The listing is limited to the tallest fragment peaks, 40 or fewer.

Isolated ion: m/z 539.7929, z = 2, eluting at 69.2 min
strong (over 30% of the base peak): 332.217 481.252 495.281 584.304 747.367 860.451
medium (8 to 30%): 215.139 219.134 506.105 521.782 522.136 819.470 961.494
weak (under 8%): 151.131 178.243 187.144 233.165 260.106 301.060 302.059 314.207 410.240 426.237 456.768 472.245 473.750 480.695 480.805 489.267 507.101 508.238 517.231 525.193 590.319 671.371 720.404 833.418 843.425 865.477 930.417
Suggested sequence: LQNDLYITV
Conf.: 99%
Modified residues: none
Formula: C49H79N11O16
Calculated mass: 1077.5706 Da
Cleavages seen: 4 of 8
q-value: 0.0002
From protein: Muskelin (MKLN1, Q9UL63)
Position in protein: 659-667
Order taken from the database: L1-L5
Peak labels: b6 747.367 | b5 584.304 | y3 332.217 | y4 495.281 | b7 860.451 | y2 219.134 | internal IT 215.139 | b8 961.494 | internal IT-28 187.144 | b7-17 843.425 | y3-18 314.207

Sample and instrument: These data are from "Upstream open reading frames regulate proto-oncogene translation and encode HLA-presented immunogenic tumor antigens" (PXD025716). This one is from Homo sapiens. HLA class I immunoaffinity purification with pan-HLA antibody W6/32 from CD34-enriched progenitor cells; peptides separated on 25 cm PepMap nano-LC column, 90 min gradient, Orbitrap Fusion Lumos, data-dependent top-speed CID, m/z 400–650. The samples were not digested with a protease. Fragmentation type: CID.